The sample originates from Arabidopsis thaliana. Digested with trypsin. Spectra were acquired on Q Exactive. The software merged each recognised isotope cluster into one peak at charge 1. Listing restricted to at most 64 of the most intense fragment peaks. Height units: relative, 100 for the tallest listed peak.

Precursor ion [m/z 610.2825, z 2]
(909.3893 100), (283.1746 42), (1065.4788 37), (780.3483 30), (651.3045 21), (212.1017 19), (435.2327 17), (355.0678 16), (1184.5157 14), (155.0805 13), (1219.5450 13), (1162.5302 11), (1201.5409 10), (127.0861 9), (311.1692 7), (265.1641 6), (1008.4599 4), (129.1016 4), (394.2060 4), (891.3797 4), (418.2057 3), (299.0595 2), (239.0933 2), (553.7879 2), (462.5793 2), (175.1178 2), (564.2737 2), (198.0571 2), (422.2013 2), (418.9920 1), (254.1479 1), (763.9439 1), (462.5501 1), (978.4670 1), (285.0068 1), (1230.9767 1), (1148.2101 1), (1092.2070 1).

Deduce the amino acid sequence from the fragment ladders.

The precursor at m/z 610.2825 with charge 2+ has a neutral mass of 1218.550 Da.

From the C-terminus, the y series, with water plus one proton (19.018) as its origin:
y1 175.1178: +156.1000 = R
y3 435.2327: +260.1149 = possibly L/I + M(+15.99), or P + Y (order not shown)
y4 564.2737: +129.0410 = E
y5 651.3045: +87.0308 = S
y6 780.3483: +129.0438 = E
y7 909.3893: +129.0410 = E
y8 1008.4599: +99.0706 = V
y9 1065.4788: +57.0189 = G
y10 1162.5302: +97.0514 = P
Interval from the last y ion to the full peptide (MH+): 57.03 = G

b ions read from the N-terminal end; the starting point is a proton (1.007):
b2 155.0805: +154.0732 = possibly G + P (order not shown)
b3 212.1017: +57.0212 = G
b4 311.1692: +99.0675 = V

Result: GPGVEESE(260.1149 Da)R, incomplete where a mass is shown.

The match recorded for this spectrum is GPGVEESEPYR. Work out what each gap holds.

Gap 260.1149 -> PY (260.116)
Total: 1218.552 Da calculated, 1218.550 Da from the precursor.

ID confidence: 99%
Fragment matches:
127.09 → a2
155.08 → b2
175.12 → y1
212.10 → b3
254.15 → int(PGV)
283.17 → a4
311.17 → b4
418.21 → y3-NH3
422.20 → b5-H2O
435.23 → y3
564.27 → y4
651.30 → y5
780.35 → y6
891.38 → y7-H2O
909.39 → y7
1008.46 → y8
1065.48 → y9
1162.53 → y10
1219.55 → precursor